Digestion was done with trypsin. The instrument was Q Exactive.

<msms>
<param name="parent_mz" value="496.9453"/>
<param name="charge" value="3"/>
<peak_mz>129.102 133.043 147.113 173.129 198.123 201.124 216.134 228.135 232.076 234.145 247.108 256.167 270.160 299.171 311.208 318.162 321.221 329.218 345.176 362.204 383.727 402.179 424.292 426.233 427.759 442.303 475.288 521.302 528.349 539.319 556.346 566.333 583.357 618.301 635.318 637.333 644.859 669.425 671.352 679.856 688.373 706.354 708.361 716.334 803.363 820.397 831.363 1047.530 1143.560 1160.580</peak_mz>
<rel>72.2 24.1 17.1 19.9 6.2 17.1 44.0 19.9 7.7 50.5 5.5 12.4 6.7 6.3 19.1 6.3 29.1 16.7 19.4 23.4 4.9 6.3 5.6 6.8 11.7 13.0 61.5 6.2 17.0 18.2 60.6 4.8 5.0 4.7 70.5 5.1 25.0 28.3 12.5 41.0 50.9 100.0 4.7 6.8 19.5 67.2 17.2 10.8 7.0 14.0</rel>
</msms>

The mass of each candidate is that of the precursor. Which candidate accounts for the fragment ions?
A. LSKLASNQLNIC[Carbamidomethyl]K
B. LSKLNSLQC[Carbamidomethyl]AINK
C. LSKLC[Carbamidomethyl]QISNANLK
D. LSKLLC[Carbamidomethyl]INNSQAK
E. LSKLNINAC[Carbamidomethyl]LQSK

Best fit: E

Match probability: 99%
Ion assignments:
706.354 → y(6)
129.102 → y(1)-H2O
635.318 → y(5)
820.397 → y(7)
475.288 → y(4)
556.346 → b(5)
688.373 → y(12)++
234.145 → y(2)
216.134 → y(2)-H2O
679.856 → y(12)-NH3++
669.425 → b(6)
644.859 → y(11)++
133.043 → immonium C(cam)
362.204 → y(3)
173.129 → a(2)
228.135 → int LN
345.176 → y(3)-NH3
311.208 → b(3)-H2O
539.319 → b(5)-NH3
147.113 → y(1)
201.124 → b(2)
528.349 → a(5)
329.218 → b(3)
442.303 → b(4)
427.759 → b(8)++
1047.530 → y(9)
232.076 → int AC[Carbamidomethyl]
270.160 → b(5)-NH3++
299.171 → int INA
318.162 → y(5)++
402.179 → int C[Carbamidomethyl]LQ
424.292 → b(4)-H2O
383.727 → b(7)-NH3++